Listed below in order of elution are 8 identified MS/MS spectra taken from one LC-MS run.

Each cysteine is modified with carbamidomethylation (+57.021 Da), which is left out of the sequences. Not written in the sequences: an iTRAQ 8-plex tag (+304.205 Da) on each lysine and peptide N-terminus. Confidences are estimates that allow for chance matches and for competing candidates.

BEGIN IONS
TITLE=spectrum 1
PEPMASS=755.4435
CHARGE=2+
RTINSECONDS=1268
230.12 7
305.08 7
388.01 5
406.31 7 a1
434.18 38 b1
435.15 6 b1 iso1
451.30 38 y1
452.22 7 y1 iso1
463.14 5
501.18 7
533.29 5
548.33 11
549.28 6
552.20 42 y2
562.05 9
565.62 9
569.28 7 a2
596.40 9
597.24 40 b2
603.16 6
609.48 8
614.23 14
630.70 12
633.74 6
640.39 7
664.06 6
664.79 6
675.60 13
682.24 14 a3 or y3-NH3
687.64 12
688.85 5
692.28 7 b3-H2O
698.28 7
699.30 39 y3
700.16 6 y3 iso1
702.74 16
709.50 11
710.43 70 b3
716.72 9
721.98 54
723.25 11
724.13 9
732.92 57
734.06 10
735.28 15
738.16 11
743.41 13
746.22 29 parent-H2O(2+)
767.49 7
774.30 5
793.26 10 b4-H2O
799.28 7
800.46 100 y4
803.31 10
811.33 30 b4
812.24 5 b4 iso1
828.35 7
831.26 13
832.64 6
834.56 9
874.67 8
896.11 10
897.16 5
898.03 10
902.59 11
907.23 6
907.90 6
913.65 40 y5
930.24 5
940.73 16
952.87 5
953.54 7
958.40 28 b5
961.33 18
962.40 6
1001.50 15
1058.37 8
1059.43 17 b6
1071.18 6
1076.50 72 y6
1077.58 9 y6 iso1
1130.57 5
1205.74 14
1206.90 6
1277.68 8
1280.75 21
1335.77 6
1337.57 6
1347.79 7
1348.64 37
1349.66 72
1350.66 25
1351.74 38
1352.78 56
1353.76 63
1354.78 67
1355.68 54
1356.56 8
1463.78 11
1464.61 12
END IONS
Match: EYITFTK
Match confidence: high, 99%
Precursor error: +1.6 ppm
Share of listed intensity explained: 37%
Protein: Saccharolysin (PRD1, P25375)

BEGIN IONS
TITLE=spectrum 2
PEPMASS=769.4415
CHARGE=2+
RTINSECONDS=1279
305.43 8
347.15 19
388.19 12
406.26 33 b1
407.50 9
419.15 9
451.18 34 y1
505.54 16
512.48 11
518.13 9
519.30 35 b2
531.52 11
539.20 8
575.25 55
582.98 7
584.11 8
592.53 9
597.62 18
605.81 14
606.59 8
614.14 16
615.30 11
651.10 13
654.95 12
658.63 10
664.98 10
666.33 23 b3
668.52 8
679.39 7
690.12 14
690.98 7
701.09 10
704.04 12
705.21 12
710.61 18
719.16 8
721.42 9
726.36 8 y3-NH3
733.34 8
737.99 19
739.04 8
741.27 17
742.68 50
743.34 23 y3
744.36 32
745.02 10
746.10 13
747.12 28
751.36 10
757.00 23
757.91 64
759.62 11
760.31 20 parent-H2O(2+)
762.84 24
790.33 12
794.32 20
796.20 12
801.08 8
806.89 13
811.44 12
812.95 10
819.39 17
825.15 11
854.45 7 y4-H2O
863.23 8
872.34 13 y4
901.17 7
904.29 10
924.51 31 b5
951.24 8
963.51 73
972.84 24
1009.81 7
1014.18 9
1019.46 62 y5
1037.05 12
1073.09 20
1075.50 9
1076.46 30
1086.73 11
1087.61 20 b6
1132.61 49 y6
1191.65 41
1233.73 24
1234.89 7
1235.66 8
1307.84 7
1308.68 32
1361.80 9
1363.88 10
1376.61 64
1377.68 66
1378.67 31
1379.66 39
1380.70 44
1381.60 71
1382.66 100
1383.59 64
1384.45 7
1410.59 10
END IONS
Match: TIFEEYK
Match confidence: fairly high, 90%
Precursor error: +2.3 ppm
Share of listed intensity explained: 17%
Protein: Uncharacterized protein YDR391C (YDR391C, Q04170)

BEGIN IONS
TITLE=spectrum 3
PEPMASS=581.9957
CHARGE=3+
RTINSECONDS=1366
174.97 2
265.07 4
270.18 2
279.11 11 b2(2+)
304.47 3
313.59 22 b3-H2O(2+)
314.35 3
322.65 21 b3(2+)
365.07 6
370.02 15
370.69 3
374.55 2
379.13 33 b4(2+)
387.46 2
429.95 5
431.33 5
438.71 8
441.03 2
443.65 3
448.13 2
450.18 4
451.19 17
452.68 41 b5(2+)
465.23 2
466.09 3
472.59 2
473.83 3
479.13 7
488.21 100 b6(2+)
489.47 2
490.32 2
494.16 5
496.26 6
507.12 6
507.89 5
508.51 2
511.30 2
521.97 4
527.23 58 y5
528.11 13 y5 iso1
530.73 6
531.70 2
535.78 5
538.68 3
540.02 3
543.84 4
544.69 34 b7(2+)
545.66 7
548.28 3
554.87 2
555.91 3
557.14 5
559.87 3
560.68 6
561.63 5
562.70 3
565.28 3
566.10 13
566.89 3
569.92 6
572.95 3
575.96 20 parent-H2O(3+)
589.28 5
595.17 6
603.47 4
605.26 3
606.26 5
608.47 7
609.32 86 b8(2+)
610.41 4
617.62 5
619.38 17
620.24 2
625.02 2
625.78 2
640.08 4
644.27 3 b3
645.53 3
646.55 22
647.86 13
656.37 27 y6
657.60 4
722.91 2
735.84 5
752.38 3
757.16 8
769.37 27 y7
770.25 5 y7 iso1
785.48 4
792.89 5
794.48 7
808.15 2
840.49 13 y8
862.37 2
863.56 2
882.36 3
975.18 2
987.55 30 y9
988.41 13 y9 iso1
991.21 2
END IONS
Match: DHSIFALEPGVVR
Match confidence: high, 99%
Precursor error: +1.7 ppm
Share of listed intensity explained: 59%
Protein: Large ribosomal subunit protein bL27m (MRP7, P12687)

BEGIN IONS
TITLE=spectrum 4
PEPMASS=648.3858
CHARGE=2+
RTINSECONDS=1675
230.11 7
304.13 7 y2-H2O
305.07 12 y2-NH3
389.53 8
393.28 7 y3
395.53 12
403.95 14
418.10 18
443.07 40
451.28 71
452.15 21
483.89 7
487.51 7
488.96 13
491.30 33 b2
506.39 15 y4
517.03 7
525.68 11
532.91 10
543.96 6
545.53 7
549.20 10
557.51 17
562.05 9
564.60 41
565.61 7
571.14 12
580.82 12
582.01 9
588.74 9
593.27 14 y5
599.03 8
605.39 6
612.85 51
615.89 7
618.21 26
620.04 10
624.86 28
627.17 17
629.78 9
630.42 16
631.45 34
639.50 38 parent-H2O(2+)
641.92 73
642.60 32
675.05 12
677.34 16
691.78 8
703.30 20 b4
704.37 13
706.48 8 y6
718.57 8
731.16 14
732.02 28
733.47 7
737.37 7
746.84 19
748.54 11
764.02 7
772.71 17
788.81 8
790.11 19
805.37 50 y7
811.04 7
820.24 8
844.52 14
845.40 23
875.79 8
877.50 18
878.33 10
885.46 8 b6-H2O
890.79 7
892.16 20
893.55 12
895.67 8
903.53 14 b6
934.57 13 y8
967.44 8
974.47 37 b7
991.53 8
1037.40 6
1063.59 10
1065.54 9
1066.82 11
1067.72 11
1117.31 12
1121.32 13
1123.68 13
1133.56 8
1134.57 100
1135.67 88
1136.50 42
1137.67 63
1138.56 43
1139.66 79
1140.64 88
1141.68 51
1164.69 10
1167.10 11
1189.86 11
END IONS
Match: GEVLSLAFR
Match confidence: fairly high, 90%
Precursor error: +1.4 ppm
Share of listed intensity explained: 14%
Protein: Ribosomal RNA-processing protein 9 (RRP9, Q06506)

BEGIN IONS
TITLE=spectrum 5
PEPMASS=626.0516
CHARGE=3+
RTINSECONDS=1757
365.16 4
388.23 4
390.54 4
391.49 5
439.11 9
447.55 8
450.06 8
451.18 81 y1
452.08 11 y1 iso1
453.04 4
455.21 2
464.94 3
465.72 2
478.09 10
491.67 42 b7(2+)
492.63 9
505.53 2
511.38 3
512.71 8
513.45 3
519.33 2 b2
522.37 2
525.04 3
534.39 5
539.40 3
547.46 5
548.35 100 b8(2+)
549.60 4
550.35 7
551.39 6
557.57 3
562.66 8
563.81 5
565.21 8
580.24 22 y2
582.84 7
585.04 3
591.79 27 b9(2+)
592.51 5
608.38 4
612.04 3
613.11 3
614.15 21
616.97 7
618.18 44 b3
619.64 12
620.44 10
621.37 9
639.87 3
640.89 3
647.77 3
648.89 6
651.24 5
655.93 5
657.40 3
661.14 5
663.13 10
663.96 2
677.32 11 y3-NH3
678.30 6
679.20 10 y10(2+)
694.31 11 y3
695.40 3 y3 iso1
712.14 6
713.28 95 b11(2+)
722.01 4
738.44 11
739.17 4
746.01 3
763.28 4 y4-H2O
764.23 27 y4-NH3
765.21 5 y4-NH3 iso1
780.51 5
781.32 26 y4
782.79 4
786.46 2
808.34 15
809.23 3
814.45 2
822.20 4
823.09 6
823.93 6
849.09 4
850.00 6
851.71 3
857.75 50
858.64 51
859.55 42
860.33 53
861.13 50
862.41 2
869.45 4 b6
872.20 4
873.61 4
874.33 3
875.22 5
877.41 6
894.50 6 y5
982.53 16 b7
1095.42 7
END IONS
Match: TLVPPGIISNEK
Match confidence: high, 99%
Precursor error: +2.1 ppm
Share of listed intensity explained: 46%
Protein: Nucleolar protein NET1 (NET1, P47035)

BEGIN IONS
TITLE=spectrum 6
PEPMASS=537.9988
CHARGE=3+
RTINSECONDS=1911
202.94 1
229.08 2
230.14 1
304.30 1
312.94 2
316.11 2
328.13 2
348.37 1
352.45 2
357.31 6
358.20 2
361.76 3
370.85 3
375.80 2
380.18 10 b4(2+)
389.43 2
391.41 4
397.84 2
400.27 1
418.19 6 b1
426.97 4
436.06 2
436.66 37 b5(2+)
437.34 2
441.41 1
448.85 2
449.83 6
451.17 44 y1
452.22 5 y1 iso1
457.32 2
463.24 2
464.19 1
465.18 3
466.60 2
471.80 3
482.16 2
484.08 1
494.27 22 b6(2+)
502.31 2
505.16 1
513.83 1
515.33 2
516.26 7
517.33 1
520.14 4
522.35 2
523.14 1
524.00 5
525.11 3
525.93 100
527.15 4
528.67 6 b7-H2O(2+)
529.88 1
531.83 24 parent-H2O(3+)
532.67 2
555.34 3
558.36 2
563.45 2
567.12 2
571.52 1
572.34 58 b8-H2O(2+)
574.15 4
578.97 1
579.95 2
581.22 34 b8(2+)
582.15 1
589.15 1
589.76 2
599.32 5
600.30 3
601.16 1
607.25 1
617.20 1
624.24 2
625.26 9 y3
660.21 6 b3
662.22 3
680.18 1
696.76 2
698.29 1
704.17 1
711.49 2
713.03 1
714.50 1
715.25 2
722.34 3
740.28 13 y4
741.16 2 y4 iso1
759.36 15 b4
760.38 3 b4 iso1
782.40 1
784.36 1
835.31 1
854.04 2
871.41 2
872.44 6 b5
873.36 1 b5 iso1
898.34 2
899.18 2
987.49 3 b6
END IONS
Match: LIEVIDSSK
Match confidence: high, 99%
Precursor error: +2.6 ppm
Share of listed intensity explained: 53%
Protein: Vacuolar protein sorting-associated protein 74 (VPS74, Q06385)

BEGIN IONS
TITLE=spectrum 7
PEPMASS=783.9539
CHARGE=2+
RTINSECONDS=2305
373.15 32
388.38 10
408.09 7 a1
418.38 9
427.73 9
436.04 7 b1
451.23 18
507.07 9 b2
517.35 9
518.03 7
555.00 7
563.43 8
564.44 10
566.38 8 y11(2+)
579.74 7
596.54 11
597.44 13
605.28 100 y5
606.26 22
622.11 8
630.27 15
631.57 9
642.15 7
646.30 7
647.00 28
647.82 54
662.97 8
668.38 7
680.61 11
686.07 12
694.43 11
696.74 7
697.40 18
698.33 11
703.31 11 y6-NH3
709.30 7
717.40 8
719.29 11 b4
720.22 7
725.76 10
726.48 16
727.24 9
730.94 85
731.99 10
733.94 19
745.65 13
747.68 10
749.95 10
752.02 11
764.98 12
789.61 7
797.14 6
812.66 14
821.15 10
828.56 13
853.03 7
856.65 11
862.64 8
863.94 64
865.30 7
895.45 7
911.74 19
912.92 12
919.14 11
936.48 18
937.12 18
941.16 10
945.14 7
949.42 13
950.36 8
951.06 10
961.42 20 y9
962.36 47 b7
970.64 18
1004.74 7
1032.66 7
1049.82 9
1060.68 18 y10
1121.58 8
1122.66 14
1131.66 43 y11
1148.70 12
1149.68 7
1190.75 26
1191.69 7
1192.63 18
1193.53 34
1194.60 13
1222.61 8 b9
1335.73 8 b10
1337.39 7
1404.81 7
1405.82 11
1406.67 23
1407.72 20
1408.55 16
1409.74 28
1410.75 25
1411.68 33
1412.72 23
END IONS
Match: MAVLAGDFLLGR
Match confidence: high, 99%
Precursor error: +1.7 ppm
Share of listed intensity explained: 19%
Protein: Hexaprenyl pyrophosphate synthase, mitochondrial (COQ1, P18900)

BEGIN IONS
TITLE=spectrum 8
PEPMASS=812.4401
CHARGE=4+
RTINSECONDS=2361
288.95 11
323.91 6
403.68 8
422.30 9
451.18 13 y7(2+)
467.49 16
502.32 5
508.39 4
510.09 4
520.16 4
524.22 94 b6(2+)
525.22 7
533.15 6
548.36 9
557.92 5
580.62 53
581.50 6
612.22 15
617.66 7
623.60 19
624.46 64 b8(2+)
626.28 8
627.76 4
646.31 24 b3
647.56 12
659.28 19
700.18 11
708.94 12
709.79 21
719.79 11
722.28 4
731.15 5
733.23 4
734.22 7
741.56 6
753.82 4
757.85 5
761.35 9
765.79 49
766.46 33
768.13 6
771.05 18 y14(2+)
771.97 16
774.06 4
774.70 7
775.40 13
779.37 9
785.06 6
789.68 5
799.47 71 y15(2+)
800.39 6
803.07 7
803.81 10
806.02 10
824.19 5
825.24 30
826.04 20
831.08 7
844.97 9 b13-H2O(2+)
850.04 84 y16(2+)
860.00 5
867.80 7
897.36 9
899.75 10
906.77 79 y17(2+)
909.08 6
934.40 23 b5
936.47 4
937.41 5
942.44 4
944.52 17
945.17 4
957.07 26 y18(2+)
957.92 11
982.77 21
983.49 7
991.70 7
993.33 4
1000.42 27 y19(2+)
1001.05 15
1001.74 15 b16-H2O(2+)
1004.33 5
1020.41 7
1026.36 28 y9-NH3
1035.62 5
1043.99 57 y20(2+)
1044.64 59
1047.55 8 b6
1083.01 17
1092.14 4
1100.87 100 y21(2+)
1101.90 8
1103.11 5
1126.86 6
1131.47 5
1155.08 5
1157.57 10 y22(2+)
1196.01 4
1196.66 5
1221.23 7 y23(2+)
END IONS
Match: DIICQIISSTITGDVVLAAAYSHELPR
Match confidence: high, 99%
Precursor error: +1.2 ppm
Share of listed intensity explained: 47%
Protein: Large ribosomal subunit protein uL18 (RPL5, P26321)

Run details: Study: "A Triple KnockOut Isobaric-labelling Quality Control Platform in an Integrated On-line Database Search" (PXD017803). Sample source (organism): Saccharomyces cerevisiae. The sample was digested using trypsin. Fragment ions were generated by CID. Expect fragment mass errors of up to 0.5 m/z.